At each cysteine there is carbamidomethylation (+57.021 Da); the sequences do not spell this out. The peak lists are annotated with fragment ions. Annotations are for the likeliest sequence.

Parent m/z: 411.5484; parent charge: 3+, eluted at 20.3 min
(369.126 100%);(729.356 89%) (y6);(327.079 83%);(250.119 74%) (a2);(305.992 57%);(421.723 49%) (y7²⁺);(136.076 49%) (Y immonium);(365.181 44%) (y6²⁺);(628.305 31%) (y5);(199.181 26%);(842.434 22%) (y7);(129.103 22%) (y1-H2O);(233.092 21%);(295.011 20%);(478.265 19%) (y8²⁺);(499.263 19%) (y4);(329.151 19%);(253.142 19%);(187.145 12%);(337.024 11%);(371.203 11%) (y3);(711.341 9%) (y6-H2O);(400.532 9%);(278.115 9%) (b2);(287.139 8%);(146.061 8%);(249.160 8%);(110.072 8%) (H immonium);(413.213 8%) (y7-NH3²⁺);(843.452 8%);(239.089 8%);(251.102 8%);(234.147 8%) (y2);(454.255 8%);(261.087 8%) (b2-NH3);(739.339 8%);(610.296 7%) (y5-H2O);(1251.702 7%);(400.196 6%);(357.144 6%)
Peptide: NYILTEQHSK - 0.99
Formula: C54H85N15O18 | Monoisotopic mass: 1231.6197 Da | Precursor mass error: +3.0 ppm | Observed mass: 1231.623 Da | Order not shown by the fragments: N1-Y2, S9-K10

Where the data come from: Organism of origin: Homo sapiens. The peptide ions were fragmented by HCD.